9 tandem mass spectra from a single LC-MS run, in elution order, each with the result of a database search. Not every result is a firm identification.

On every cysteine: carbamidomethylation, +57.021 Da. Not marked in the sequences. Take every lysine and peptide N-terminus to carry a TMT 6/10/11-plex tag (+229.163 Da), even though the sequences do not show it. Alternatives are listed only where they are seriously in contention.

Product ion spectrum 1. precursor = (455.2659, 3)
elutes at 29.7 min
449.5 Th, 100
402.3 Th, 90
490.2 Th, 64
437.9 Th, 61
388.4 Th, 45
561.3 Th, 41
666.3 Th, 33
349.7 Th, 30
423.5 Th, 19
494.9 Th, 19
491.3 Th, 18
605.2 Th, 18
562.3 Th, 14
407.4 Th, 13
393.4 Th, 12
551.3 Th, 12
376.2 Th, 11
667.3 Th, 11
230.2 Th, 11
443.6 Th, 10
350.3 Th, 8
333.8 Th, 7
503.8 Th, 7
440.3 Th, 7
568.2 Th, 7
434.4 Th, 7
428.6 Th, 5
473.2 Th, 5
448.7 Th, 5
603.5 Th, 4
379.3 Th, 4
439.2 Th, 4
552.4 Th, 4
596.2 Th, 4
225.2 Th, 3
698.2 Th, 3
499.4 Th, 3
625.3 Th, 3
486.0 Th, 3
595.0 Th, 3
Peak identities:
349.7 y4²⁺
376.2 y1
402.3 b5²⁺
407.4 y5²⁺
437.9 b6²⁺
449.5 prec-H2O³⁺
490.2 y2
491.3 y2+i
494.9 b7²⁺
499.4 y7²⁺
551.3 b3
552.4 b3+i
561.3 y3
562.3 y3+i
666.3 b4
667.3 b4+i
Interpretation: HAIN[Deamidated]HANK (leaning)

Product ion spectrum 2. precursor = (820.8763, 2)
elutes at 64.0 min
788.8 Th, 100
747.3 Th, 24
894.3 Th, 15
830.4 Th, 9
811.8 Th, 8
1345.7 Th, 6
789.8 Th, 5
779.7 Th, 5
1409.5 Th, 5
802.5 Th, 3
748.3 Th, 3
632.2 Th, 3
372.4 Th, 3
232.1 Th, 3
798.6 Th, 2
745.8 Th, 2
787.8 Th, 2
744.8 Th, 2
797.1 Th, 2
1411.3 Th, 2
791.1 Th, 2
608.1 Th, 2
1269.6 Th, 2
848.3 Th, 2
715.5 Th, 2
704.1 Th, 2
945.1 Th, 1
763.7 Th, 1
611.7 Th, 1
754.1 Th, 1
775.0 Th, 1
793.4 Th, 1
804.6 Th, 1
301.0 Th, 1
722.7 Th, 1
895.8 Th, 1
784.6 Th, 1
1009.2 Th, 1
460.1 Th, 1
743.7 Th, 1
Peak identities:
232.1 y2
372.4 b2
632.2 b4
747.3 y7
748.3 y7+i
811.8 prec-H2O²⁺
894.3 b6
1409.5 b11
Interpretation: AAMEM[Oxidation]N[Deamidated]GTEIDGR (fairly confident)
Molecular formula: C62[13C]4H110N17[15N]O26S2; Calculated mass: 1639.7385 Da; Precursor error: -0.3 ppm

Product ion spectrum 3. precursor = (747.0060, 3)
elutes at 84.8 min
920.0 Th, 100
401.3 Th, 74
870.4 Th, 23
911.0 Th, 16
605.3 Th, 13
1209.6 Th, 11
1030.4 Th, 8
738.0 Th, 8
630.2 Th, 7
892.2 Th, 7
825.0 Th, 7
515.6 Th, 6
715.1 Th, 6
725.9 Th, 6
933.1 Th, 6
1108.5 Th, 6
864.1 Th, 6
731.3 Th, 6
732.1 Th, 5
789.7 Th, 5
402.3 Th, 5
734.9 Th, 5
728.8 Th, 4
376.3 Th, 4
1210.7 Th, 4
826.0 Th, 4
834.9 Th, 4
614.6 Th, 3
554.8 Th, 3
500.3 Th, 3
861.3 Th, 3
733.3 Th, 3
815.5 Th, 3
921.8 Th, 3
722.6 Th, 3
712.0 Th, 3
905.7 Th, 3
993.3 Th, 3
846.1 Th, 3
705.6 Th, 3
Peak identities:
401.3 y3
500.3 y4
731.3 y6
870.4 b14²⁺
1030.4 y9
Interpretation: VTSDCSLDTPSDCAVPER isolated at M+1 (leaning)

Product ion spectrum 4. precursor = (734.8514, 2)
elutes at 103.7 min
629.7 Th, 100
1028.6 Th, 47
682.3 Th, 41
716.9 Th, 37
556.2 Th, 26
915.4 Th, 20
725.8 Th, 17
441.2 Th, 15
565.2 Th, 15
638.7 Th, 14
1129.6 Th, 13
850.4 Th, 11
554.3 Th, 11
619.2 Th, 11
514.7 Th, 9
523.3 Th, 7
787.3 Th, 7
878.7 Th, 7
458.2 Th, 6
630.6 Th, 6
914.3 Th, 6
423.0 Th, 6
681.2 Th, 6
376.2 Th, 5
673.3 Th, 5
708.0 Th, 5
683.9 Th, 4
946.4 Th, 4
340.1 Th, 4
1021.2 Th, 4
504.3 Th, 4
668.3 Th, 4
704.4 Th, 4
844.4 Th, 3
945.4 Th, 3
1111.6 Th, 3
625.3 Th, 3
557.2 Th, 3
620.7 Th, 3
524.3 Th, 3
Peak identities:
340.1 y3
441.2 y4 or b2-H2O
554.3 y5
619.2 b3
625.3 y6
682.3 y7
725.8 prec-H2O²⁺
787.3 b5
844.4 b6
850.4 y9
915.4 b7
1028.6 b8
1111.6 b9-H2O
1129.6 b9
Interpretation: N[Deamidated]NCPAGAITFSS (tentative); NN[Deamidated]CPAGAITFSS (tentative)
Same sequence; the site is what is uncertain.

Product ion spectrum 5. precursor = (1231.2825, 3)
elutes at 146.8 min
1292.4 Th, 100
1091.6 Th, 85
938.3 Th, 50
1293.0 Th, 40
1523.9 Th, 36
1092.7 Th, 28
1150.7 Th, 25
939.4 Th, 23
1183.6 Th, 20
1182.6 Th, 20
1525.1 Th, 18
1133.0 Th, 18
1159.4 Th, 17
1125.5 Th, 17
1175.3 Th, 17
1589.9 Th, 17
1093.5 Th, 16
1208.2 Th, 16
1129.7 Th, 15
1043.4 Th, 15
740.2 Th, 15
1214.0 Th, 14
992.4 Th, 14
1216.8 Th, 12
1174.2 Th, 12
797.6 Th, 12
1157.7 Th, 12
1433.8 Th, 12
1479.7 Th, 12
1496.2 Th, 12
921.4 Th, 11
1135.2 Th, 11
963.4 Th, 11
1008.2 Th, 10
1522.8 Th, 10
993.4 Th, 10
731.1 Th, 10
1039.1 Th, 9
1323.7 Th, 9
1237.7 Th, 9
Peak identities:
797.6 y13²⁺
921.4 y7
1043.4 y17²⁺
1150.7 y20²⁺
1182.6 y9
1292.4 y22²⁺
1479.7 y12
Interpretation: YLLNGAM[Oxidation]VPWSGAYDNVNSPICTSQDASGK isolated at M+2 (doubtful)

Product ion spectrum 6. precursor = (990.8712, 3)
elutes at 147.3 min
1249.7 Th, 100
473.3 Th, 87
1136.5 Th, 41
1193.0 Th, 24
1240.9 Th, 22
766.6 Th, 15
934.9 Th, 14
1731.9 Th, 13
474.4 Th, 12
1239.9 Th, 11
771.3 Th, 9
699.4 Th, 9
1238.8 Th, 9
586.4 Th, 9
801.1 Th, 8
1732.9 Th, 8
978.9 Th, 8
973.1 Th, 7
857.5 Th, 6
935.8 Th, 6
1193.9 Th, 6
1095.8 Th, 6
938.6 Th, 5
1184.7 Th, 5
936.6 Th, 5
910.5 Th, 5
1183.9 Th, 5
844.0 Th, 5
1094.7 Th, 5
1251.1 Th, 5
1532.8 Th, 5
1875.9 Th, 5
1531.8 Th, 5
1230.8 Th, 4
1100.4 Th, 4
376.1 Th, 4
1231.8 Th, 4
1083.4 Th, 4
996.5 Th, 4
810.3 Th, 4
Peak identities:
376.1 y1
473.3 y2
474.4 y2+i
586.4 y3
699.4 y4
766.6 b12²⁺
771.3 b5
801.1 b13-H2O²⁺
857.5 b14-H2O²⁺
938.6 b16²⁺
996.5 b7
1083.4 b8
1095.8 y8
1136.5 b20²⁺
1193.0 b21²⁺
1230.8 b9
1231.8 b9+i
1239.9 y10
1240.9 b22-H2O²⁺
1249.7 b22²⁺
1531.8 b12
1532.8 b12+i
1731.9 b14
1732.9 b14+i
1875.9 b16
Interpretation: LAENNPQSFDDASIGSPLN[Deamidated]ALIPK (tentative); LAENNPQSFDDASIGSPLNALIPK isolated at M+1 (doubtful); LAENNPQ[Deamidated]SFDDASIGSPLNALIPK (doubtful)
The 1 Da shift has two readings: isotope or deamidation.

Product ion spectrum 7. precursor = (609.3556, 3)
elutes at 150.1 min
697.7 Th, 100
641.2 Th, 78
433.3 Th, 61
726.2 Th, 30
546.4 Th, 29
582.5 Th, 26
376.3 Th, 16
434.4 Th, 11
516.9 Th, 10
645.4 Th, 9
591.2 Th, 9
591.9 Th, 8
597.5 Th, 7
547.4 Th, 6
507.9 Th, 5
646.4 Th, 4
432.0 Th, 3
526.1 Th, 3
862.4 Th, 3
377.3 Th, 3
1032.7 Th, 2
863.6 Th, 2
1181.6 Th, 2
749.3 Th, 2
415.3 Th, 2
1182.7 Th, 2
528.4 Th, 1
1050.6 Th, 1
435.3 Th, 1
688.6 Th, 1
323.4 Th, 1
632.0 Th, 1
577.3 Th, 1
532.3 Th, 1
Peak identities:
376.3 y1
377.3 y1+i
432.0 b6²⁺
433.3 y2
434.4 y2+i
516.9 b8-H2O²⁺
526.1 b8²⁺
546.4 y3
547.4 y3+i
582.5 b9-H2O²⁺
591.2 b9²⁺
641.2 b10²⁺
645.4 y4
646.4 y4+i
697.7 b11²⁺
726.2 b12²⁺
862.4 b6
863.6 b6+i
1032.7 b8-H2O
1050.6 b8
1181.6 b9
1182.7 b9+i
Interpretation: SIFDGLSTMVIGK (confident)
Molecular formula: C77[13C]8H142N16[15N]2O23S; Calculated mass: 1825.0425 Da; Precursor error: +1.4 ppm

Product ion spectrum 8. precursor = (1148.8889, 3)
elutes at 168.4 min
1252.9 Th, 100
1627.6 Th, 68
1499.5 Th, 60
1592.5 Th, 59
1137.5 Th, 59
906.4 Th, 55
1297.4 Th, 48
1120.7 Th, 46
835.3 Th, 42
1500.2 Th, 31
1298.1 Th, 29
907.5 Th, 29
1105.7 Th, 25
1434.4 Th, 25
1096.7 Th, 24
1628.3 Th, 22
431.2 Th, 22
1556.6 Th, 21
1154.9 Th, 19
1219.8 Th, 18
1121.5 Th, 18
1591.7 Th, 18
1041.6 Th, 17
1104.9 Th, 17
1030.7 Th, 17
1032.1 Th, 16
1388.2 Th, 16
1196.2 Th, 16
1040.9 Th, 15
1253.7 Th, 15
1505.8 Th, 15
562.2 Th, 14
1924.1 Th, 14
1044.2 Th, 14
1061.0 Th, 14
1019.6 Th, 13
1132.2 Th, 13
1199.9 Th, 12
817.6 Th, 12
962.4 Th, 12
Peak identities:
431.2 y4
562.2 y5
817.6 y16²⁺
835.3 y7
906.4 y8
907.5 y8+i
1019.6 y9
1120.7 y10
1121.5 y10+i
1199.9 y22²⁺
1219.8 y11
1505.8 y15
Interpretation: WQNQM[Oxidation]LCFNDDIQGTGAVTLACLMNAAR isolated at M+1 (fairly confident)
Molecular formula: C142[13C]4H232N41[15N]O46S4; Calculated mass: 3442.6093 Da

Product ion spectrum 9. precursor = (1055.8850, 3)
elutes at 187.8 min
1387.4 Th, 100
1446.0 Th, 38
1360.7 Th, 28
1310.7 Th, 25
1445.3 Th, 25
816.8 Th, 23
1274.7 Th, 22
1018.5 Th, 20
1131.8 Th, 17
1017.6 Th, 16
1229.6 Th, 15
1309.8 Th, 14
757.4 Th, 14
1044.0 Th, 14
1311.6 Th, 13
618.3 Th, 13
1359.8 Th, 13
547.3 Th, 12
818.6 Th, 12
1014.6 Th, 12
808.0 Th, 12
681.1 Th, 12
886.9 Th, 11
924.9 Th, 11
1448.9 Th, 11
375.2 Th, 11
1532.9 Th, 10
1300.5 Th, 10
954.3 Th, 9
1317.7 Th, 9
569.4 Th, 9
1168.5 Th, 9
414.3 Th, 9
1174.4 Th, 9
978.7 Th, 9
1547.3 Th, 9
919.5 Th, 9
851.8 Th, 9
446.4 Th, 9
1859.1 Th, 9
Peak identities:
375.2 y3
414.3 b2
446.4 y4
547.3 y5
618.3 y6
808.0 b14-H2O²⁺
816.8 b14²⁺
818.6 y8 or b6
851.8 b15-H2O²⁺
886.9 b16-H2O²⁺
919.5 y9
924.9 b17²⁺
1017.6 b18²⁺
1018.5 y10
1131.8 y11
1174.4 y23²⁺ or b21²⁺
1229.6 b22-H2O²⁺ or b10-NH3
1309.8 b24²⁺ or y26-H2O²⁺
1317.7 y12
1359.8 b11
1360.7 b25²⁺
1445.3 b27²⁺
1446.0 y14
1532.9 y15
Interpretation: LADM[Oxidation]AAEEGLLTATSAGWLVTEAATAVTR isolated at M+1 (fairly confident)
Molecular formula: C134[13C]4H227N34[15N]O47S; Calculated mass: 3163.6274 Da

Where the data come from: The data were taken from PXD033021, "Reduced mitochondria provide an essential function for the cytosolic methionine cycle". The sample under study is from Paratrimastix pyriformis. Sample conditions: material: cells; tmt channels: differential centrifugation subcellular fractions (LOPIT). Digestion enzyme: trypsin. Tandem mass spectra were obtained on Orbitrap Fusion by means of CID fragmentation. Fragment m/z values are accurate only to about 0.5.